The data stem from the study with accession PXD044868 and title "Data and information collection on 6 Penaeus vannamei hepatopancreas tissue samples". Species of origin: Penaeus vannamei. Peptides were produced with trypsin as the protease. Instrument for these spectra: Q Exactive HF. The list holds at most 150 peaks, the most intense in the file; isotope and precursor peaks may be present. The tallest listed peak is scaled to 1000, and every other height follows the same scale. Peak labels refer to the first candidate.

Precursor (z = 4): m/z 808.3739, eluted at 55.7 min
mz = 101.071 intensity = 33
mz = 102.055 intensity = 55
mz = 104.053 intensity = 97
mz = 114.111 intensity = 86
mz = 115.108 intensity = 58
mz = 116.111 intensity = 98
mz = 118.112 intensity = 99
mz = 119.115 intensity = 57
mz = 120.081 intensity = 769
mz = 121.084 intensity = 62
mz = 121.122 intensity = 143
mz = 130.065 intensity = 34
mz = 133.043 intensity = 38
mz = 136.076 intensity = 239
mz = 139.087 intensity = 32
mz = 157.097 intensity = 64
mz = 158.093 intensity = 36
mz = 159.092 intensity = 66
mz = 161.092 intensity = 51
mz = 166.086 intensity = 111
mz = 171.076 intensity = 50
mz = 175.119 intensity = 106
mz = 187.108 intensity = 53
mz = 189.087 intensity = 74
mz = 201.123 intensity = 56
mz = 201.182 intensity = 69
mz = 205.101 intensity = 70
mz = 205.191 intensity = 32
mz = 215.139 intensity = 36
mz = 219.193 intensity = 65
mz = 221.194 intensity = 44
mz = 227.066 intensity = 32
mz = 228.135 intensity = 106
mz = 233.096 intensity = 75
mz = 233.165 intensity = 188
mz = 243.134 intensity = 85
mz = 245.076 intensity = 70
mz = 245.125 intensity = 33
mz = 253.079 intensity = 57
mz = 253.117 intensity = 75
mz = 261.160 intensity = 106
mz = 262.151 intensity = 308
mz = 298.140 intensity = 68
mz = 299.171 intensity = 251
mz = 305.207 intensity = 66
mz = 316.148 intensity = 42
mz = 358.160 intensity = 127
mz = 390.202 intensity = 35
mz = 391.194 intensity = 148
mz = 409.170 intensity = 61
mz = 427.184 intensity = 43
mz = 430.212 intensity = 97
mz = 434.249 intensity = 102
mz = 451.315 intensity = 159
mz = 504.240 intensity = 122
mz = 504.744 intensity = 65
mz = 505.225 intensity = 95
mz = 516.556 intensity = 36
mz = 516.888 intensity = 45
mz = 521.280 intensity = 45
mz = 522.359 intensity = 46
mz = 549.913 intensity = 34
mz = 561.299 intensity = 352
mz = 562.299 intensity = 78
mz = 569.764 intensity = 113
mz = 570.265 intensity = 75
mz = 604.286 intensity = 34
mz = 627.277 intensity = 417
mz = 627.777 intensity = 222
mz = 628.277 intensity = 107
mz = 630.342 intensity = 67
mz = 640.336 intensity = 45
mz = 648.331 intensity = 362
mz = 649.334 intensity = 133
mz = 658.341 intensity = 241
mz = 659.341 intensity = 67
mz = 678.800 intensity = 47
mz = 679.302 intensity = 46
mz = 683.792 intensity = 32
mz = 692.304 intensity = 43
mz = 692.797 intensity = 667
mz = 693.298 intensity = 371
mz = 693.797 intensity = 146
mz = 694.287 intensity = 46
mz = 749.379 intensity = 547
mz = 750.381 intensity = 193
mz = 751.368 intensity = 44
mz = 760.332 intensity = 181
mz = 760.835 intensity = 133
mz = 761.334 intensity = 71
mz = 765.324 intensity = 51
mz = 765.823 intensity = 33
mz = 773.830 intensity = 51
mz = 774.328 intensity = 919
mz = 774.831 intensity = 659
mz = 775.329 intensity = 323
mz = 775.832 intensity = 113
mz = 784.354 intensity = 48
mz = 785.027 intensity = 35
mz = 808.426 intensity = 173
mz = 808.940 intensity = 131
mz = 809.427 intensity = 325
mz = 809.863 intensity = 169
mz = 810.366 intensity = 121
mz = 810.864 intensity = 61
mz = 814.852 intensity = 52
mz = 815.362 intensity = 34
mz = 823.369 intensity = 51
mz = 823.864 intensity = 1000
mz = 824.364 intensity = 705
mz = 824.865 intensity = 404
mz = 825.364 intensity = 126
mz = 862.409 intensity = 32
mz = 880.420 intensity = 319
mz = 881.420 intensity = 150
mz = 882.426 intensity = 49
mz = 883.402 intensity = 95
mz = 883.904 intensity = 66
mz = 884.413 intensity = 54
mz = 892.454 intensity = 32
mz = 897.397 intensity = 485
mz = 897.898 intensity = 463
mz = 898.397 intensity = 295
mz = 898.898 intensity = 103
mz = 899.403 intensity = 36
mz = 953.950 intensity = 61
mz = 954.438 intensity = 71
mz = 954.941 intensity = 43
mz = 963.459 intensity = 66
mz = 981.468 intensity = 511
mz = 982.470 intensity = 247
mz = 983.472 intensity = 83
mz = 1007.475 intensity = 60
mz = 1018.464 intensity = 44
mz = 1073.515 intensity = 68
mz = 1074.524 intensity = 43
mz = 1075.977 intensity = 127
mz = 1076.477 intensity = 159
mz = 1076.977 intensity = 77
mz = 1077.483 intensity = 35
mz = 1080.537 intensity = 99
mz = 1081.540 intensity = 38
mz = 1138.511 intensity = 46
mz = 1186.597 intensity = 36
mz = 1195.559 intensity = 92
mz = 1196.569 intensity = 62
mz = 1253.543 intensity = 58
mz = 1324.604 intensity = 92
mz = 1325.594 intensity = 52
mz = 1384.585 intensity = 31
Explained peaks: 175.119 -> y1 +R, 262.151 -> y2 +S, 391.194 -> y3 +E, 561.299 -> y5 +GI, 648.331 -> y6 +S, 749.379 -> y7 +T, 880.420 -> y8 +M, 981.468 -> y9 +T, 1080.537 -> y10 +V, 1195.559 -> y11 +D, 1324.604 -> y12 +E, 434.249 -> b1 +(itraq8)-E, 521.280 -> b2 +S, 658.341 -> b3 +H, 892.454 -> b5 +PH, 1007.475 -> b6 +D, 504.240 -> b6 2+, 1138.511 -> b7 +M, 569.764 -> b7 2+, 1253.543 -> b8 +N(deam), 627.277 -> b8 2+, 1384.585 -> b9 +M, 692.797 -> b9 2+, 774.328 -> b10 2+ +Y, 516.556 -> b10 3+, 823.864 -> b11 2+ +V, 897.397 -> b12 2+ +F, 953.950 -> b13 2+ +I, 1018.464 -> b14 2+ +E, 1075.977 -> b15 2+ +D, 784.354 -> b17 3+ +VT, 158.093 -> y1-NH3, 245.125 -> y2-NH3, 862.409 -> y8-H2O, 963.459 -> y9-H2O, 640.336 -> b3-H2O, 683.792 -> b9-H2O 2+, 765.324 -> b10-H2O 2+, 814.852 -> b11-H2O 2+, 630.342 -> a3, 161.092 -> internal TS-CO, 171.076 -> internal TS-H2O, 189.087 -> internal TS, 201.123 -> internal VT, 205.101 -> internal TM-CO, 215.139 -> internal IE-CO, 227.066 -> internal ED-H2O, 233.096 -> internal TM, 233.165 -> internal FI-CO, 243.134 -> internal IE, 245.076 -> internal ED, 261.160 -> internal FI, 298.140 -> internal DVT-H2O, 316.148 -> internal DVT, 358.160 -> internal IED, 390.202 -> internal FIE, 505.225 -> internal FIED, 102.055 -> imm(E), 104.053 -> imm(M), 136.076 -> imm(Y), 114.111 -> reporter ion, 115.108 -> reporter ion, 116.111 -> reporter ion, 118.112 -> reporter ion, 119.115 -> reporter ion, 121.122 -> reporter ion, 504.744 -> b6 2+ iso1, 516.888 -> b10 3+ iso1, 562.299 -> y5 iso1, 570.265 -> b7 2+ iso1, 627.777 -> b8 2+ iso1, 628.277 -> b8 2+ iso2, 649.334 -> y6 iso1, 659.341 -> b3 iso1, 693.298 -> b9 2+ iso1, 693.797 -> b9 2+ iso2, 750.381 -> y7 iso1, 765.823 -> b10-H2O 2+ iso1, 774.831 -> b10 2+ iso1, 775.329 -> b10 2+ iso2, 775.832 -> b10 2+ iso3, 824.364 -> b11 2+ iso1, 824.865 -> b11 2+ iso2, 825.364 -> b11 2+ iso3, 881.420 -> y8 iso1, 882.426 -> y8 iso2, 897.898 -> b12 2+ iso1, 898.397 -> b12 2+ iso2, 898.898 -> b12 2+ iso3, 982.470 -> y9 iso1, 983.472 -> y9 iso2, 1076.477 -> b15 2+ iso1, 1076.977 -> b15 2+ iso2, 1077.483 -> b15 2+ iso3, 1081.540 -> y10 iso1, 1196.569 -> y11 iso1
Proposed peptide: (itraq8)-ESHPHDMN(deam)MYVFIEDVTMTSGIESR
Assignment confidence: 0.99
Elemental formula: C131[13C]7H212N35[15N]O47S3; Precursor error: -0.2 ppm; Matched intensity: 77%; Backbone bonds with an ion: 22 of 24; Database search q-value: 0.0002; Observed mass: 3229.466 Da; Order not shown by the fragments: P4-H5, G21-I22